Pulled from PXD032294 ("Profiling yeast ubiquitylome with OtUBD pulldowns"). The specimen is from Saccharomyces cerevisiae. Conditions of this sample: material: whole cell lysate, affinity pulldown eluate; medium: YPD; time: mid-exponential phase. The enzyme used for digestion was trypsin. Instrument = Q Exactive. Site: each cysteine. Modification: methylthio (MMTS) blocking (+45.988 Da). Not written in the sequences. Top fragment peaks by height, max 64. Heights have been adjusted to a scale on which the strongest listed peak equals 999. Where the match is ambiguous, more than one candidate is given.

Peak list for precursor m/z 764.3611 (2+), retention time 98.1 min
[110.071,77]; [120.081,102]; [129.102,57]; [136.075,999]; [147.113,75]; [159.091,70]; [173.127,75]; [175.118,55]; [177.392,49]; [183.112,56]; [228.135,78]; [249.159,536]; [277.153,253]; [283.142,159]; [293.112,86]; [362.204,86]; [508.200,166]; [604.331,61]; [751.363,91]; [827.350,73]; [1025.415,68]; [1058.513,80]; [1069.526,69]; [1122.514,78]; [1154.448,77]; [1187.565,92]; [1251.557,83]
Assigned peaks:
147.113	y(1)
362.204	y(3)
604.331	y(5)
751.363	y(6)
1122.514	y(9)
1251.557	y(10)
277.153	b(2)
129.102	y(1)-18
1187.565	y(10)-64
249.159	a(2)
293.112	int YE
136.075	Imm-Y
159.091	Imm-W
Interpretation: LYEANWM[Oxidation]ELSQK (0.99)
Calculated mass: 1526.7075 Da; Share of listed intensity explained: 68%; Bond coverage: 6 of 11; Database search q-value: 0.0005; From protein: General transcription and DNA repair factor IIH helicase/translocase subunit XPB/SSL2 (SSL2, Q00578); Protein positions: 535-546; Taxon: Saccharomyces cerevisiae; Precursor neutral mass: 1526.708 Da; Order not fixed by the main ion series: L1-Y2, A4-W6, E8-L9, S10-Q11